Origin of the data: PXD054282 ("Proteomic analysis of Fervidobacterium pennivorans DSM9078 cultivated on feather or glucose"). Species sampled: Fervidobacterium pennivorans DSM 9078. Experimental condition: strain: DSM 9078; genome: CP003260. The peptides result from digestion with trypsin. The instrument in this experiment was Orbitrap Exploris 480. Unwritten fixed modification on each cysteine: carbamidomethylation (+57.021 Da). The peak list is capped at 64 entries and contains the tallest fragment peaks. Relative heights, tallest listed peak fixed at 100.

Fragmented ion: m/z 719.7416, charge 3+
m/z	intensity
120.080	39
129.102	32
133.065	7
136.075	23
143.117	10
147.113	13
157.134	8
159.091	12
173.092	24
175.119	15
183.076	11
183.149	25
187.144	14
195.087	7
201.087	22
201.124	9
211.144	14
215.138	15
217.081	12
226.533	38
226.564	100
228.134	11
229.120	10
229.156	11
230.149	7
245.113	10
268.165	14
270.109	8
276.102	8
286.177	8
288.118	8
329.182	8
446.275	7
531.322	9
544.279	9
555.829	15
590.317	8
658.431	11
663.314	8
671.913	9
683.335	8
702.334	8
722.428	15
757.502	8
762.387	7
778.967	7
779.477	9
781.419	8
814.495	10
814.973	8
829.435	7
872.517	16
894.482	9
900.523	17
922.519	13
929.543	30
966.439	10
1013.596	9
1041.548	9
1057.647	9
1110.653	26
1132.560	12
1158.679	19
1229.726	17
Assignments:
175.119 y1
446.275 y4
658.431 y6
757.502 y7
872.517 y8
929.543 y9
1057.647 y10
1158.679 y11
1229.726 y12
671.913 y13++
722.428 y14++
778.967 y15++
814.495 y16++
922.519 y18++
201.087 b2
183.076 b2-H2O
173.092 a2
286.177 a3
270.109 internal-DTA-H2O
288.118 internal-DTA
Peptide: EAIDTAITLATKGDVVLITGR
Match probability: 99%
Molecular formula: C94H165N25O32; Monoisotopic mass: 2156.2052 Da; Error: -1.1 ppm; Cleavages seen: 15 of 20; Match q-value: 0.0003; Protein match: UDP-N-acetylmuramyl-tripeptide synthetase (murE, H9UAV4); Residues: 439-459; Observed mass: 2156.203 Da